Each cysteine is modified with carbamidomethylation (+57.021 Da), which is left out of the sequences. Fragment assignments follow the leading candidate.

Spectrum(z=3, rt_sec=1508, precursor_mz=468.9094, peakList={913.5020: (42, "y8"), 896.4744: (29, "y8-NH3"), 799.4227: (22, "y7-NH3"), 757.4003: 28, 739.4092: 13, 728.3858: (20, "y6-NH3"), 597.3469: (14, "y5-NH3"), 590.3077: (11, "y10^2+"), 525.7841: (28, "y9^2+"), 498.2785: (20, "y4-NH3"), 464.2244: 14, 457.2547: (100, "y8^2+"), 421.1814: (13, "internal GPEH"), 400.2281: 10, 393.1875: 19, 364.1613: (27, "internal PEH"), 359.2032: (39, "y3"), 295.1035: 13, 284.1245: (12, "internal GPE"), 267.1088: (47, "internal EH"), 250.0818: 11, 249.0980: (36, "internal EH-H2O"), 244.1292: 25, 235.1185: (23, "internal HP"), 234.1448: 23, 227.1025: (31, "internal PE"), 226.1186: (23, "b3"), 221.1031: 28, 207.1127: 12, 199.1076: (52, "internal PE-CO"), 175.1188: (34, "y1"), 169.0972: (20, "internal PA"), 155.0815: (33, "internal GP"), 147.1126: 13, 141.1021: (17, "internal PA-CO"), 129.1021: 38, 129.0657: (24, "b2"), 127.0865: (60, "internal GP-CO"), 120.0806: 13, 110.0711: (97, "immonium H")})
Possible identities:
1. AGPEHPAMVRPSR [0.99]
Elemental formula: C59H97N21O17S
Calculated mass: 1403.7092 Da
Explained intensity: 77%
Bonds covered: 6 of 12
Protein's organism: Homo sapiens
Measured neutral mass: 1403.706 Da

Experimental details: In terms of species, the sample is from Homo sapiens. Sample details: clinical group: histologically normal; time: adult; material: rectum; extract: basic reversed-phase peptide fractionation; method: basic reversed-phase fractionation, LTQ Orbitrap Elite; fraction: 21. The sample was digested using trypsin. Precursors were fragmented using HCD.